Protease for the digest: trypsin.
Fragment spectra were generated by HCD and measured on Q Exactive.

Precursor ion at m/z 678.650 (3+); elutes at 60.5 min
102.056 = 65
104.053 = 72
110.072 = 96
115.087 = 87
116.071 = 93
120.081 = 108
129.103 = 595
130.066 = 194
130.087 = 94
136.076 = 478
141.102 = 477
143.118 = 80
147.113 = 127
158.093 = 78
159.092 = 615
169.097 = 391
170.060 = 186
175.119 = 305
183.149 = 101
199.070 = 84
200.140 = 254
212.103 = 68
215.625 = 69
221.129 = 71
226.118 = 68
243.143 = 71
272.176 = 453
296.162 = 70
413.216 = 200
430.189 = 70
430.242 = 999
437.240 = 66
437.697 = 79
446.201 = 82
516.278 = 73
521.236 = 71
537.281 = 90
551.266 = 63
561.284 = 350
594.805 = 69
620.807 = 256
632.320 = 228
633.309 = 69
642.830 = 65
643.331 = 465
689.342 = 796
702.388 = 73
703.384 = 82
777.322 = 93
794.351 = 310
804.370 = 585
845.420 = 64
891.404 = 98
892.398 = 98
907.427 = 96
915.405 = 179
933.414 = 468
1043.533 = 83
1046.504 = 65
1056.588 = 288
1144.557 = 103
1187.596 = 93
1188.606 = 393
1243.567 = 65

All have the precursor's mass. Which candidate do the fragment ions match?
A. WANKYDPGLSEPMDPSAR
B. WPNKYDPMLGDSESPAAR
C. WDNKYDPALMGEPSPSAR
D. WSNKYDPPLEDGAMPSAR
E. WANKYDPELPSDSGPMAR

Answer: D
Per candidate, the matched b and y ions number 3 for A, 3 for B, 3 for C, 13 for D and 1 for E.

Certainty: very high, 99%
Matched peaks:
- 102.056: imm E
- 104.053: imm M
- 136.076: imm Y
- 158.093: y1-NH3+
- 159.092: imm W
- 175.119: y1+
- 215.625: y4++
- 413.216: y4-NH3+
- 430.242: y4+
- 437.240: internal PPLE
- 446.201: b7++
- 521.236: internal NKYD
- 561.284: y5+
- 620.807: y12++
- 632.320: y6+
- 689.342: y7+
- 777.322: b6-NH3+
- 794.351: b6+
- 804.370: y8+
- 891.404: b7+
- 915.405: y9-H2O+
- 933.414: y9+
- 1046.504: y10+